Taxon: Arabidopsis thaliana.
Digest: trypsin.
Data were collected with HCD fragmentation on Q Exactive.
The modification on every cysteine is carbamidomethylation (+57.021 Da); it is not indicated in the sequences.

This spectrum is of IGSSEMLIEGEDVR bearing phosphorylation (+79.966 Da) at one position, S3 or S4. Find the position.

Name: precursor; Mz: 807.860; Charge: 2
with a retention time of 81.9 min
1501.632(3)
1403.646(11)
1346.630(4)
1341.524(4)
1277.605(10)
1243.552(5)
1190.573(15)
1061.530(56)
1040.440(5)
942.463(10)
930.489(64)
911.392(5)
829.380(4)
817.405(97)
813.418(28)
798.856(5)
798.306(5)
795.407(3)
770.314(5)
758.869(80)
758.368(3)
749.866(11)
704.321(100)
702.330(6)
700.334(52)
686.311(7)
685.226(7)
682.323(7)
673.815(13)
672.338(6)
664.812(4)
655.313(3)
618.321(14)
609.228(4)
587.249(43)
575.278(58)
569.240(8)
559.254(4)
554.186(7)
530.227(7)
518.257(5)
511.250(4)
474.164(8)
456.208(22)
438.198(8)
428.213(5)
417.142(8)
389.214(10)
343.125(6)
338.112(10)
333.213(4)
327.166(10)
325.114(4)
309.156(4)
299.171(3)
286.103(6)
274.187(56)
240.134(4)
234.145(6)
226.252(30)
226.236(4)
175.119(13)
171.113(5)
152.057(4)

The modified residue is S3: IGS[Phospho]SEMLIEGEDVR. b(3) at 338.112 and y(11) at 1277.605 will fit S3 but will not fit S4.

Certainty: 99%
Assignments:
y(1)	175.119
y(2)	274.187
y(3)	389.214
y(4)	518.257
y(5)	575.278
y(6)	704.321
y(7)	817.405
y(8)	930.489
y(9)	1061.530
y(10)	1190.573
y(11)	1277.605
y(13)	1501.632
b(2)	171.113
b(3)	338.112
b(5)	554.186
b(6)	685.226
b(7)	798.306
b(8)	911.392
b(9)	1040.440
b(12)	1341.524
y(6)-H2O	686.311
y(12)-H3PO4	1346.630
y(12)-H3PO4 2+	673.815
y(13)-H3PO4	1403.646
y(13)-H3PO4 2+	702.330
b(3)-H3PO4	240.134
b(4)-H3PO4	327.166
b(5)-H3PO4	456.208
b(6)-H3PO4	587.249
b(7)-H3PO4	700.334
b(8)-H3PO4	813.418
b(9)-H3PO4	942.463
b(12)-H3PO4	1243.552
a(7)	770.314
parent-H3PO4 2+	758.869
parent-H2O 2+	798.856